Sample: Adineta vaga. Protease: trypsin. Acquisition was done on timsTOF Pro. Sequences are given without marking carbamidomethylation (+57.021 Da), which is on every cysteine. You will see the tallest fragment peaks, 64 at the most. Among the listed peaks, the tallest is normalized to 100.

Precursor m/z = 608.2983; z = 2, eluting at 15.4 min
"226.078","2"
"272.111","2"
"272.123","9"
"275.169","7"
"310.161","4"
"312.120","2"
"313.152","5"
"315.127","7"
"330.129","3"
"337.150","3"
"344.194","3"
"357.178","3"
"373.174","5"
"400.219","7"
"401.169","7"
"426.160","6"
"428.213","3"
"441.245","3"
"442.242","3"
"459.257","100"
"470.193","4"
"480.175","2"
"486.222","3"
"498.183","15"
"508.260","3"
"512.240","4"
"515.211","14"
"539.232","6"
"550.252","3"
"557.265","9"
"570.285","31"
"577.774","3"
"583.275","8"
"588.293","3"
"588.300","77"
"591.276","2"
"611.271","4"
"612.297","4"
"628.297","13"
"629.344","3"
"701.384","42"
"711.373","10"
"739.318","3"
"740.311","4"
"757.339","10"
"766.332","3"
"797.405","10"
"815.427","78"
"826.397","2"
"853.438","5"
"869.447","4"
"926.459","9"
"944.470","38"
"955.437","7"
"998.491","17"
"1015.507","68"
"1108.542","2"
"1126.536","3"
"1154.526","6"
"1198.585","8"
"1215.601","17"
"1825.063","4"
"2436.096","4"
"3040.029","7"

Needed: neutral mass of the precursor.
1214.582 Da, i.e. (m/z − 1.00728) × 2.

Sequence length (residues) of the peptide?
Length: 12 residues.

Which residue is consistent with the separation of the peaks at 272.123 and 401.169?
The gap amounts to 129.046; the matching residue is glutamate (E) at residue mass 129.043.

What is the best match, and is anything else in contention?
AEAENIEPSAGK (99%)

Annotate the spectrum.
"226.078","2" n/a
"272.111","2" n/a
"272.123","9" b3
"275.169","7" y3
"310.161","4" n/a
"312.120","2" internal EAE-H2O
"313.152","5" internal PSAG
"315.127","7" n/a
"330.129","3" internal EAE
"337.150","3" n/a
"344.194","3" y4-H2O
"357.178","3" internal ENI
"373.174","5" a4
"400.219","7" n/a
"401.169","7" b4
"426.160","6" n/a
"428.213","3" internal AENI
"441.245","3" y5-H2O
"442.242","3" n/a
"459.257","100" y5
"470.193","4" n/a
"480.175","2" n/a
"486.222","3" internal ENIE
"498.183","15" b5-NH3
"508.260","3" y10^2
"512.240","4" n/a
"515.211","14" b5
"539.232","6" n/a
"550.252","3" n/a
"557.265","9" n/a
"570.285","31" y6-H2O
"577.774","3" n/a
"583.275","8" n/a
"588.293","3" n/a
"588.300","77" y6
"591.276","2" n/a
"611.271","4" b6-NH3
"612.297","4" n/a
"628.297","13" b6
"629.344","3" n/a
"701.384","42" y7
"711.373","10" n/a
"739.318","3" n/a
"740.311","4" b7-NH3
"757.339","10" b7
"766.332","3" n/a
"797.405","10" n/a
"815.427","78" y8
"826.397","2" n/a
"853.438","5" n/a
"869.447","4" n/a
"926.459","9" y9-H2O
"944.470","38" y9
"955.437","7" n/a
"998.491","17" n/a
"1015.507","68" y10
"1108.542","2" n/a
"1126.536","3" y11-H2O
"1154.526","6" n/a
"1198.585","8" n/a
"1215.601","17" n/a
"1825.063","4" n/a
"2436.096","4" n/a
"3040.029","7" n/a

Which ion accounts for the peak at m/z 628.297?
The peak at m/z 628.297 is b6: the first 6 residues (AEAENI), charge 1+.

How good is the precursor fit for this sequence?
A theoretical m/z of 608.2962 puts the error at +3.4 ppm.